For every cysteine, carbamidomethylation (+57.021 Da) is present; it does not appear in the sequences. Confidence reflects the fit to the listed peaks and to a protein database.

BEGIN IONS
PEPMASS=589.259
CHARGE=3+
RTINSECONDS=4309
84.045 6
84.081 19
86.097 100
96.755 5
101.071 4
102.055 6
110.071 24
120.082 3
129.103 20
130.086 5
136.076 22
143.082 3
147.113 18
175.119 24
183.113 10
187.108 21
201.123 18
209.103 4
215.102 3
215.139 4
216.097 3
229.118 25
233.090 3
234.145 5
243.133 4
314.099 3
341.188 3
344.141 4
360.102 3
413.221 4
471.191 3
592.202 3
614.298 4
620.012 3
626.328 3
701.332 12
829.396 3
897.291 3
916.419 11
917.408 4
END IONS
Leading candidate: IDVEDDYSQSSNTHR (prob. 99%)
Mods: none | Bonds covered: 7 of 14 | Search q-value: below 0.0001 | Source protein: RNA-binding protein 15B (TRIADDRAFT_56787, B3RWL0) | Neutral mass: 1764.755 Da | Order not fixed by the main ion series: I1-D2, V3-Y7, S11-N12, T13-H14
What each peak is:
175.119: y1
413.221: y3
614.298: y5
701.332: y6
829.396: y7
916.419: y8
229.118: b2
201.123: a2
187.108: internal-DV-CO
215.102: internal-DV
216.097: internal-SQ
360.102: internal-EDD
84.045: immonium E-H2O
86.097: immonium L/I
101.071: immonium Q
102.055: immonium E
110.071: immonium H
136.076: immonium Y

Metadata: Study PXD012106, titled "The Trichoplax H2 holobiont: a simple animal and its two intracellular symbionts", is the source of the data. Sampled organism(s): Trichoplax sp. H2. The protease here was trypsin. Note that the data were acquired on Q Exactive with HCD fragmentation.